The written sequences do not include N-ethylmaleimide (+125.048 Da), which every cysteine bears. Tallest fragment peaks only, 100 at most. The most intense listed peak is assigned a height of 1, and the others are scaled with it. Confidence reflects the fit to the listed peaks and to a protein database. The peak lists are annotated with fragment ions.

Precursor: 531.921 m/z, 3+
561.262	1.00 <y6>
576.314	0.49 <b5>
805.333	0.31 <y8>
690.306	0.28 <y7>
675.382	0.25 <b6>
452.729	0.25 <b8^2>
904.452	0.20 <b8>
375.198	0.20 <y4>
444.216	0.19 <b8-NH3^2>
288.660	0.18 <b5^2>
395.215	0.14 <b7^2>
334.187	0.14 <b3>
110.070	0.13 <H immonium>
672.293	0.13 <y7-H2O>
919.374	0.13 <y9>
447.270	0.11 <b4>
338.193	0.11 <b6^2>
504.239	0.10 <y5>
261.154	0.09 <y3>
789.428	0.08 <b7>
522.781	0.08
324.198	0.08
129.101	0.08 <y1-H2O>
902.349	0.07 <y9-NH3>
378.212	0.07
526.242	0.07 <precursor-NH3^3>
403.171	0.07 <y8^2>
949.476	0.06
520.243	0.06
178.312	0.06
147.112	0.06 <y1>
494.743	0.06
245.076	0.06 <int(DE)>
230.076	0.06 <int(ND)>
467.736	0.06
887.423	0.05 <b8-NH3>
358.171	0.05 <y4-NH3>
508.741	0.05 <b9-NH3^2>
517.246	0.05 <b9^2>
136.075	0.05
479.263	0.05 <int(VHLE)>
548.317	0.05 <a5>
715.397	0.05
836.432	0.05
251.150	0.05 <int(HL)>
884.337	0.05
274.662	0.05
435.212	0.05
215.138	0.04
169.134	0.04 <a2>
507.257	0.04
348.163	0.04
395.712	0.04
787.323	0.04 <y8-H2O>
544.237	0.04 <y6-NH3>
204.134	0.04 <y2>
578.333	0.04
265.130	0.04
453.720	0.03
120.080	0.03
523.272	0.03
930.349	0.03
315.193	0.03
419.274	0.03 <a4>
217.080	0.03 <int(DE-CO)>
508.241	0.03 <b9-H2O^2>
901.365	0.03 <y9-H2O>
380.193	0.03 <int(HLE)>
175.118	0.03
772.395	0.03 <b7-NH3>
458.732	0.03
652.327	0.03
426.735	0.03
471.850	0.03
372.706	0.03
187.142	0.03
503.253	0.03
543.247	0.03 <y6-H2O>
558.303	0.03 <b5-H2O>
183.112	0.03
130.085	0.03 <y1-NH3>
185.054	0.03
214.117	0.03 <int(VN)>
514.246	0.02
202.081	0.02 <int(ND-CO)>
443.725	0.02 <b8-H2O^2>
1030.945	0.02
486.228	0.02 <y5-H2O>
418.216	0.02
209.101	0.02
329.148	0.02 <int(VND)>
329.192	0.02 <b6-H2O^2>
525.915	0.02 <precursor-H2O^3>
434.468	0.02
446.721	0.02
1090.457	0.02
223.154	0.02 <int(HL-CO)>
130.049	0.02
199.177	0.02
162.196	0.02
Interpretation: PVHLEVNDEGENGGK (0.99)
PTMs: none | Theoretical neutral mass: 1592.7431 Da | Measured neutral mass: 1592.741 Da | Residues whose order the peaks leave open: P1-H3

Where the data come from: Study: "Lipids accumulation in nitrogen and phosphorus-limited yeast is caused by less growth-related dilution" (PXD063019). The study covers Yarrowia lipolytica and Rhodotorula toruloides. Proteins were subjected to digestion with trypsin. MS2 fragmentation method: HCD.